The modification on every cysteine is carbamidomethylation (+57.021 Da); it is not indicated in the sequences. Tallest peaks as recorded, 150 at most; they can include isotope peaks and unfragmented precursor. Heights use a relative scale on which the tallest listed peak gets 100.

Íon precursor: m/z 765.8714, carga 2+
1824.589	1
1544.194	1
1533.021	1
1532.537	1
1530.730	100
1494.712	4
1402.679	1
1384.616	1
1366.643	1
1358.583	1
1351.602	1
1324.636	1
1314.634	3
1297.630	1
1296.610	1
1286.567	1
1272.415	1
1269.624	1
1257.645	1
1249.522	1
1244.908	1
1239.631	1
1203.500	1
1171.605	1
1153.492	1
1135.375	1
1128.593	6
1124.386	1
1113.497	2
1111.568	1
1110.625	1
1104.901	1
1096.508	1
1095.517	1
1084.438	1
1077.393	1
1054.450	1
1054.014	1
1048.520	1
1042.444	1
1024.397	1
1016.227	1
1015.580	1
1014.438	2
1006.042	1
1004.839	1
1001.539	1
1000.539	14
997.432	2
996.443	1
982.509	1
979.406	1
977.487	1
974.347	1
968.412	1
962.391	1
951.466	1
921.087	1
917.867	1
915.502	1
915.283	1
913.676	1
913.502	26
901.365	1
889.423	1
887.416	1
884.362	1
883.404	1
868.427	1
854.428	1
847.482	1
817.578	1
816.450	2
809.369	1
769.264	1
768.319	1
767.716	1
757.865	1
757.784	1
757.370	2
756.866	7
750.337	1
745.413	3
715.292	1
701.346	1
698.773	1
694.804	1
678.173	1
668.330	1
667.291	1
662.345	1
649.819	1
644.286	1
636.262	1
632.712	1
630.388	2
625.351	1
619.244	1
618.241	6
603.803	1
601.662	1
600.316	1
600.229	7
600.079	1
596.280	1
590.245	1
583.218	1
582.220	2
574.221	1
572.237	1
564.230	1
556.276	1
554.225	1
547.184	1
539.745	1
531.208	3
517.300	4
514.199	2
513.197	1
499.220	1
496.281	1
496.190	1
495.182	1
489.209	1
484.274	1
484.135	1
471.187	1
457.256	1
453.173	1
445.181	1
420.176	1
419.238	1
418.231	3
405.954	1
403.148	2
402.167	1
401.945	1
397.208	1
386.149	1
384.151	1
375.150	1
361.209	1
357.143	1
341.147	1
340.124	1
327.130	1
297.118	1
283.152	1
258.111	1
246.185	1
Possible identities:
- ESGEQSPADIVGDVK (confidence 99%)
PTMs: none
Calculated monoisotopic mass: 1529.7209 Da
Observed mass: 1529.728 Da
Residues whose order the peaks leave open: S2-G3
Assigned peaks:
  1530.730 parent
  913.502 y9
  1000.539 y10
  600.229 b6-H2O
  756.866 parent-H2O^2
  1128.593 y11
  618.241 b6
  517.300 y5
  745.413 y7
  531.208 b5
  418.231 y4
  757.370 parent-H2O^2 iso1
  816.450 y8
  630.388 y6
  403.148 b4
  1014.438 b10
  1111.568 y11-NH3
  1239.631 y12-H2O
  901.365 b9
  361.209 y3
  1001.539 y10 iso1
  419.238 y4 iso1
  1257.645 y12
  513.197 b5-H2O
  996.443 b10-H2O
  402.167 int. SGEQ
  768.319 b8-H2O
  590.245 a6
  496.281 int. PADIV
  715.292 b7
  619.244 b6 iso1
  701.346 y14^2
  757.865 parent-H2O^2 iso2
  375.150 a4
  457.256 y9^2
  1384.616 b14
  246.185 y2
  1297.630 y13-NH3
  258.111 int. EQ
  397.208 int. PADI

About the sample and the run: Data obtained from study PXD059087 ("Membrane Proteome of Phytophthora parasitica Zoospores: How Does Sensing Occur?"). Organism: Phytophthora nicotianae. Conditions of this sample: material: zoospore flagella membrane fraction; time: zoospore stage; medium: V8 liquid medium, then 2% water agar for 7 days, zoospores released in water; extract: membrane-enriched (Mem-PER), SDS-PAGE gel band in-gel tryptic digest. The protease here was trypsin. The mass spectrometer was timsTOF Pro.